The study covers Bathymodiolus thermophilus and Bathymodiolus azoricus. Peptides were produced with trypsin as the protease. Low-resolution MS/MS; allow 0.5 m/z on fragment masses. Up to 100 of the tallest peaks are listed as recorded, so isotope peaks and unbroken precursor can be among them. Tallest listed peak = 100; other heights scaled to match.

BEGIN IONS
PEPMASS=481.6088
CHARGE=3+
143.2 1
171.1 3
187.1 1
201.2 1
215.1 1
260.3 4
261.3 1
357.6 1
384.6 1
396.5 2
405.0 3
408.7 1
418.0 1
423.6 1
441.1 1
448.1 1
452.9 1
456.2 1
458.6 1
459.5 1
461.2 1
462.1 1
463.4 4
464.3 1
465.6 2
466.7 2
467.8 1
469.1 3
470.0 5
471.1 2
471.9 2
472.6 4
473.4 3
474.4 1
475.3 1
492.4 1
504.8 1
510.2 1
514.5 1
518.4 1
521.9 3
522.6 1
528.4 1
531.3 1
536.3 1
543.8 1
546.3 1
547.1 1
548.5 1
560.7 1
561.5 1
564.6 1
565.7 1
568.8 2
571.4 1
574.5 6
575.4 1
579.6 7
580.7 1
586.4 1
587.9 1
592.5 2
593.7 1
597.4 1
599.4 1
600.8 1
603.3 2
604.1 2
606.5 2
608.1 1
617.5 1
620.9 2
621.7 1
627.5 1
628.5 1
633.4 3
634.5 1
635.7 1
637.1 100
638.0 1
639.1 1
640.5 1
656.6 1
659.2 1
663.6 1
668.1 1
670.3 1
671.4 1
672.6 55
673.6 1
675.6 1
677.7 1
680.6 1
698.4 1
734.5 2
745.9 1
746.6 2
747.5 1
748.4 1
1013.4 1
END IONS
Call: VADDILAKVEELK (99%)
Molecular formula: C64H111N15O22 | Monoisotopic mass: 1441.8028 Da | Mass error: +1.2 ppm | Explained intensity: 59% | Backbone bonds with an ion: 7 of 12 | Measured neutral mass: 1441.805 Da
Matched peaks: 637.1 y11(2+); 672.6 y12(2+); 579.6 y10(2+); 260.3 y2; 463.4 b9(2+); 521.9 y9(2+); 171.1 b2; 465.6 y8(2+); 592.5 b11(2+)